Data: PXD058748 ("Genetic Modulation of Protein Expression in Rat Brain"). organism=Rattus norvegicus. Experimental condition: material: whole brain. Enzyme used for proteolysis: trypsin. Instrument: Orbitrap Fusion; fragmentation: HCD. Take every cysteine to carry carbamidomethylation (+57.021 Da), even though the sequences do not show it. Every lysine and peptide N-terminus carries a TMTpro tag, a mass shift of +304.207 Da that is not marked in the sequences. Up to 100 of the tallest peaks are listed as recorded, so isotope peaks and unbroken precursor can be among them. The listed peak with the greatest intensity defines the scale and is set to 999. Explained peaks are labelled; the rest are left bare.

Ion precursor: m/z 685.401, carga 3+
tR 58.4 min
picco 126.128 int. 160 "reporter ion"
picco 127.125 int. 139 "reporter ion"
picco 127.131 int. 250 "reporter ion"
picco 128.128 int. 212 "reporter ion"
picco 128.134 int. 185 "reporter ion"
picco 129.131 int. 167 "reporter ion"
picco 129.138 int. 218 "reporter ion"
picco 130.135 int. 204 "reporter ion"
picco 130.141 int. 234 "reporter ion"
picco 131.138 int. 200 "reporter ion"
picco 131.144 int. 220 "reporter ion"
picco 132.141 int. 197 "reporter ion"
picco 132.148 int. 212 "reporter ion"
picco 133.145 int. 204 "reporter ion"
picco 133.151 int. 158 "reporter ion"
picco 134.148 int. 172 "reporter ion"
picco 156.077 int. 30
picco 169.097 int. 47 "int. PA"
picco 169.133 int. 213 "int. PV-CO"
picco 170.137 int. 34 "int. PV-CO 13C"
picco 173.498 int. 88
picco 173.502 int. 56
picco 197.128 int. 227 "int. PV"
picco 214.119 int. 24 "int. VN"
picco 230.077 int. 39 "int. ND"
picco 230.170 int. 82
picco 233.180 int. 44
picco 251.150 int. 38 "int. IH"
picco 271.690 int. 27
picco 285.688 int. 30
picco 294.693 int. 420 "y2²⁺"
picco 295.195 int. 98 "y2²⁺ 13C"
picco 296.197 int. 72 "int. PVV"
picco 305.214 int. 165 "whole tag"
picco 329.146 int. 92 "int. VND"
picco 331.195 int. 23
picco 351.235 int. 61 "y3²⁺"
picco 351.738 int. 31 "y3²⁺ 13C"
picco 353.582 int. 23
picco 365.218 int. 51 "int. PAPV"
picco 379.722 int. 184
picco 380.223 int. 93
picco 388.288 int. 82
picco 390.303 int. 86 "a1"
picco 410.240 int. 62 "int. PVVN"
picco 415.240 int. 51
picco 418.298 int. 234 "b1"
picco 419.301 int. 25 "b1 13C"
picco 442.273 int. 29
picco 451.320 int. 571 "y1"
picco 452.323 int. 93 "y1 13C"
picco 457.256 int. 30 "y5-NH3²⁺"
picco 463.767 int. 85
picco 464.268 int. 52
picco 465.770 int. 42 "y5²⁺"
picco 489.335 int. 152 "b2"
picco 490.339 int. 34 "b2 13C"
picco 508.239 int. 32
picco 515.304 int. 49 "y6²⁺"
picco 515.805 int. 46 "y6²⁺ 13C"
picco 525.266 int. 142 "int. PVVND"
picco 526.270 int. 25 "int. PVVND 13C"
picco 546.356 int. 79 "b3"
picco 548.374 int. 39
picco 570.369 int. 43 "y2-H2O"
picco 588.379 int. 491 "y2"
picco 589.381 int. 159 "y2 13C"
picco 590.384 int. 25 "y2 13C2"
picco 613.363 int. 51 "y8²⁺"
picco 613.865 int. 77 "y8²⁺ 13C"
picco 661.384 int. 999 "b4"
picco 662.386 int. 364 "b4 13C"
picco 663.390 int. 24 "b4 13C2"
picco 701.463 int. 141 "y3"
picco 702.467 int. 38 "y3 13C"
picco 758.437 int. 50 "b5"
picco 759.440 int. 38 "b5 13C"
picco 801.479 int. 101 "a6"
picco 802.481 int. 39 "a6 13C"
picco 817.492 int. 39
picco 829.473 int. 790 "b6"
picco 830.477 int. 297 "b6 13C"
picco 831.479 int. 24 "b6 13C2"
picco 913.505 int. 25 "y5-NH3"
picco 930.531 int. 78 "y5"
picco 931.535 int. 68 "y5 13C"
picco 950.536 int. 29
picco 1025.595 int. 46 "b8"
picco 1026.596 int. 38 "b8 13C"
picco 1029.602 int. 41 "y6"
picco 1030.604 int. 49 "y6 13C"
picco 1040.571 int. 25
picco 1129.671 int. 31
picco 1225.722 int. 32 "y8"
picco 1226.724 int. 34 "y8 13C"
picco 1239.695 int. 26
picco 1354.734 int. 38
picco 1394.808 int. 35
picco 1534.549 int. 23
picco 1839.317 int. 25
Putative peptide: LAGDPAPVVNDIHK
Confidence: 0.99
Other contenders: -
Modifications: only the fixed ones | Theoretical neutral mass: 2053.1817 Da | Explained intensity: 89% | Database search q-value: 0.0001 | Residues whose order the peaks leave open: P7-V8, N10-D11